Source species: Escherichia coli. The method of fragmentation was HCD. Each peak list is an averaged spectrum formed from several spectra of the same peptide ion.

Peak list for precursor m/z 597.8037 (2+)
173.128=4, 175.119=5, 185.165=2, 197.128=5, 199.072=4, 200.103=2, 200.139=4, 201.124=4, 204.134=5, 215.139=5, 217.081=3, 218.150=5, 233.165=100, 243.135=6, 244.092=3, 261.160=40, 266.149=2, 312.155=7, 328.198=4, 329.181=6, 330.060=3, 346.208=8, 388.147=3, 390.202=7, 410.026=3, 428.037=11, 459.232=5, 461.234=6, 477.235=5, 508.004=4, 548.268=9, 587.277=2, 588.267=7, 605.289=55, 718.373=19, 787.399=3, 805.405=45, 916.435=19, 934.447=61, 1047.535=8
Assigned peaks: 199.072 (int. ES-18) | 200.103 (int. QA) | 200.139 (y2-18) | 201.124 (y2-17) | 215.139 (int. LE-28) | 217.081 (int. ES) | 218.150 (y2) | 233.165 (a2) | 243.135 (int. LE) | 244.092 (int. DQ) | 261.160 (b2) | 328.198 (y3-18) | 329.181 (y3-17) | 346.208 (y3) | 388.147 (int. GSDQ) | 390.202 (b3) | 461.234 (y4) | 477.235 (b4) | 548.268 (y5) | 587.277 (y6-18) | 588.267 (y6-17) | 605.289 (y6) | 718.373 (y7) | 787.399 (y8-18) | 805.405 (y8) | 916.435 (y9-18) | 934.447 (y9) | 1047.535 (y10)
Interpretation: FLESLGSDQAK
Certainty: 99%
Also possible: n/a
Modified residues: none; Elemental formula: C52H83N13O19; Explained intensity: 89%; Protein: Chaperone protein HtpG (htpG, P0A6Z3); Residues: 105-115; Stretches of unproven order: A10-K11